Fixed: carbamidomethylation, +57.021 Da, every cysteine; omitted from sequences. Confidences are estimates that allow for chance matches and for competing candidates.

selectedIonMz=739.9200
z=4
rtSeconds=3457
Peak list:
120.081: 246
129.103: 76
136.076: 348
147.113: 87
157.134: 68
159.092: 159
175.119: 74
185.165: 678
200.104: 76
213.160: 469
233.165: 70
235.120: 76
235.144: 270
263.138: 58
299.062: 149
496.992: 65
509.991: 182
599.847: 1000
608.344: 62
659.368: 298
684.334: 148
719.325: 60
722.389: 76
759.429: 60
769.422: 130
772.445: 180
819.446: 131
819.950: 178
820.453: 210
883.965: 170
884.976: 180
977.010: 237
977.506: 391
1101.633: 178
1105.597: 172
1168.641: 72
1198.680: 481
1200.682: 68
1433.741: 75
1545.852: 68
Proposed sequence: VLLFSLPHPEALLAQ(+0.98)QPPDAVKPAIYK (unlikely, 30%) or VLLFSLPHPEALLAQQ(+0.98)PPDAVKPAIYK (unlikely, 25%)
The doubt is over which residue is modified.
Peak assignments for the leading candidate: y1 at 147.113; y10 at 1101.633; y11 at 1198.680; y11(2+) at 599.847; y15(2+) at 820.453; b2 at 213.160; y1-H2O at 129.103; a2 at 185.165; int(PH) at 235.120; int(PPDAVK) at 608.344; Imm-F at 120.081; Imm-Y at 136.076

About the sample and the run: Species of origin: Homo sapiens. Protein cleavage by trypsin. Fragmented using HCD.